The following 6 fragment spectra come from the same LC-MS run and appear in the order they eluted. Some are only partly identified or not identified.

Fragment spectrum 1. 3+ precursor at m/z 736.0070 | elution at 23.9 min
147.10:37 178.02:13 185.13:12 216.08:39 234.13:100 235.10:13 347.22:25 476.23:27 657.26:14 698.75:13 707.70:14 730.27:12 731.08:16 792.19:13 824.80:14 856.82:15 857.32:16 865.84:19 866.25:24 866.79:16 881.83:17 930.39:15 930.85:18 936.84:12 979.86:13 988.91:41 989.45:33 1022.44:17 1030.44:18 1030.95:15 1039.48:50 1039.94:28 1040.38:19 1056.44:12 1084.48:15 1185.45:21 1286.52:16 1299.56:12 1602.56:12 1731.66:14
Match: KTSQLTDH(cam)SEETNSDELSK
Certainty: 0.40
Also possible: KTSQLTD(cam)HSEETNSDELSK, probability 0.15; KTSQLTDHSE(cam)ETNSDELSK, probability 0.15; anything else, probability 0.30
Positional isomers that this scan does not fully resolve.
Peak labels for the first candidate:
* 147.10 = y1
* 216.08 = y2-H2O
* 234.13 = y2
* 347.22 = y3
* 476.23 = y4
* 657.26 = b11^2+
* 698.75 = b12-H2O^2+
* 707.70 = b12^2+ or y12-H2O^2+
* 730.27 = p-H2O^3+
* 824.80 = y14^2+
* 856.82 = b15-H2O^2+
* 866.25 = b15^2+
* 881.83 = y15^2+
* 930.85 = b16^2+
* 988.91 = y17^2+
* 1022.44 = y9
* 1030.44 = b18^2+ or y18-H2O^2+
* 1039.48 = y18^2+

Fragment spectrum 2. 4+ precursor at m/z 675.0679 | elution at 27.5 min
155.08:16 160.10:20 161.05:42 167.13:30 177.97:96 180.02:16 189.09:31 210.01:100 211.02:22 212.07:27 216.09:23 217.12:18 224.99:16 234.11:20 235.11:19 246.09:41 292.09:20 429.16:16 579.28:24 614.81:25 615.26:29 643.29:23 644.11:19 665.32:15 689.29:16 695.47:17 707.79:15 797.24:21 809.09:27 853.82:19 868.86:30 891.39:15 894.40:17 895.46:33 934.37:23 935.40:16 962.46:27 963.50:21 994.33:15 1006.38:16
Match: C(cam)IC(cam)RPGFAPSHEPH(cam)HC(cam)TPARPR
Certainty: 0.15
Also possible: C(cam)IC(cam)RPGFAPSHEPHH(cam)C(cam)TPARPR, probability 0.10; C(cam)IC(cam)RPGFAPSHE(cam)PHHC(cam)TPARPR, probability 0.05; anything else, probability 0.70
Positional isomers that this scan does not fully resolve.
Peak labels for the first candidate:
* 246.09 = a2
* 579.28 = y5-NH3 or y14^3+
* 643.29 = y10^2+
* 707.79 = y11^2+
* 868.86 = y14^2+
* 891.39 = b7
* 962.46 = b8
* 963.50 = b8 isotope
* 994.33 = y8
* 1006.38 = y17^2+

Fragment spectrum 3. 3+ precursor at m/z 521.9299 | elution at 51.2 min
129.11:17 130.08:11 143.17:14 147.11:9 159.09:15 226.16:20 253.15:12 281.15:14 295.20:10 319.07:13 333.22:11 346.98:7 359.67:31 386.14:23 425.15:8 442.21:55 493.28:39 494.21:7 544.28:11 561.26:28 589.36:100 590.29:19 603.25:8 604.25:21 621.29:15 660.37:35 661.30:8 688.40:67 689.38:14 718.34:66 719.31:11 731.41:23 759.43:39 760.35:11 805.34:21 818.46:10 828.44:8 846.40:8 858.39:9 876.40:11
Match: (cam)-LRDFVASPQC(cam)WK
Certainty: 0.60
Also possible: LRD(cam)FVASPQC(cam)WK, probability 0.15; anything else, probability 0.25
Positional isomers that this scan does not fully resolve.
Peak labels for the first candidate:
* 129.11 = y1-H2O
* 143.17 = a1
* 147.11 = y1
* 159.09 = imm(W)
* 295.20 = b4^2+
* 333.22 = y2
* 359.67 = y5^2+
* 425.15 = b3-NH3
* 442.21 = b3
* 493.28 = y3
* 494.21 = y3 isotope
* 589.36 = b4
* 590.29 = b4 isotope
* 603.25 = y4-H2O
* 604.25 = y4-NH3
* 621.29 = y4
* 660.37 = a5
* 688.40 = b5
* 689.38 = b5 isotope
* 718.34 = y5
* 719.31 = y5 isotope
* 759.43 = b6
* 760.35 = b6 isotope
* 805.34 = y6
* 828.44 = b7-H2O
* 846.40 = b7
* 858.39 = y7-H2O
* 876.40 = y7

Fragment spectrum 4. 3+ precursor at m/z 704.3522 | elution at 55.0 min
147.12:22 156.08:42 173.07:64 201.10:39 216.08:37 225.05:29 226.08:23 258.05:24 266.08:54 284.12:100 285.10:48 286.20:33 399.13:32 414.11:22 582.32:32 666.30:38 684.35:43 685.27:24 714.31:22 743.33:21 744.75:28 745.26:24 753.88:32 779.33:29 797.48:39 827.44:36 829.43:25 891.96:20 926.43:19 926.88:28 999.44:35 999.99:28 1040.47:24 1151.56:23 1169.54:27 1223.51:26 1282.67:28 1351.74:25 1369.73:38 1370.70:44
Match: LSQEFHSLEDKLD(cam)LDHK
Certainty: 0.45
Also possible: LSQEFHSLEDKLDLD(cam)HK, probability 0.25; anything else, probability 0.30
Positional isomers that this scan does not fully resolve.
Peak labels for the first candidate:
* 147.12 = y1
* 173.07 = a2
* 201.10 = b2
* 266.08 = y2-H2O
* 284.12 = y2
* 399.13 = y3
* 666.30 = y5-H2O or y16^3+
* 684.35 = y5
* 714.31 = b12^2+ or a6
* 753.88 = y12^2+
* 779.33 = y6-H2O
* 797.48 = y6
* 827.44 = y13^2+
* 829.43 = b7
* 891.96 = y14^2+
* 999.44 = y16^2+
* 1040.47 = y8
* 1151.56 = y9-H2O
* 1169.54 = y9
* 1282.67 = y10
* 1369.73 = y11

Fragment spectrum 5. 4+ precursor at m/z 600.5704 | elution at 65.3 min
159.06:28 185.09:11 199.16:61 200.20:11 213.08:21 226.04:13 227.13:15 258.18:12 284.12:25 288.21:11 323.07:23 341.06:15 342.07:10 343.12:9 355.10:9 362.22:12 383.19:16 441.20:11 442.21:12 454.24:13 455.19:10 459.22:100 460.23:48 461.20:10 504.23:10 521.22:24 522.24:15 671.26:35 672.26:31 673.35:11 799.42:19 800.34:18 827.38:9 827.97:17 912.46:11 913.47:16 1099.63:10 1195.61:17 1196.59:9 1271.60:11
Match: LLNNKYPDAVATWLKPDPSQ(deam)K
Certainty: 0.50
Also possible: LLN(deam)NKYPDAVATWLKPDPSQK, probability 0.05; anything else, probability 0.45
Positional isomers that this scan does not fully resolve.
Peak labels for the first candidate:
* 159.06 = imm(W)
* 199.16 = a2
* 227.13 = b2
* 258.18 = y2-H2O
* 288.21 = y5^2+
* 323.07 = b3-H2O
* 341.06 = b3
* 442.21 = y4-H2O
* 460.23 = y4
* 461.20 = y4 isotope
* 672.26 = y6
* 673.35 = y6 isotope
* 827.38 = y15^2+
* 913.47 = y8
* 1099.63 = y9
* 1271.60 = y11

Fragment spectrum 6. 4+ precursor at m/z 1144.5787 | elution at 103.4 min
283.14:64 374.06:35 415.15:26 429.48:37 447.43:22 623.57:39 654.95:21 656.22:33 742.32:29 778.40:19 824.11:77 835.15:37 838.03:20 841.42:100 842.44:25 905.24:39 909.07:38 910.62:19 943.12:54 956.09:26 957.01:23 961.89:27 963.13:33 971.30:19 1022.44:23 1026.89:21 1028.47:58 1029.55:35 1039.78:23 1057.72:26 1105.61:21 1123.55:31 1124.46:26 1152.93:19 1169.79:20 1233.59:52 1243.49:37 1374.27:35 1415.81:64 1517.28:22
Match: LH(cam)TDAFVPGQPFELQFLVLENEYQVFVNSKPIC(cam)QFAHR
Certainty: 0.25
Also possible: LHTD(cam)AFVPGQPFELQFLVLENEYQVFVNSKPIC(cam)QFAHR, probability 0.05; (cam)-LHTDAFVPGQPFELQFLVLENEYQVFVNSKPIC(cam)QFAHR, probability 0.05; anything else, probability 0.65
Positional isomers that this scan does not fully resolve.
Peak labels for the first candidate:
* 742.32 = b6
* 841.42 = b7
* 842.44 = b7 isotope
* 943.12 = b16^2+
* 1028.47 = y8
* 1029.55 = y8 isotope
* 1105.61 = b19^2+ or b10-H2O
* 1123.55 = b10
* 1124.46 = b10 isotope
* 1243.49 = y10

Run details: Digestion protease: trypsin. Fragmentation technique: HCD. MS2 resolution: low (0.5 m/z tolerance).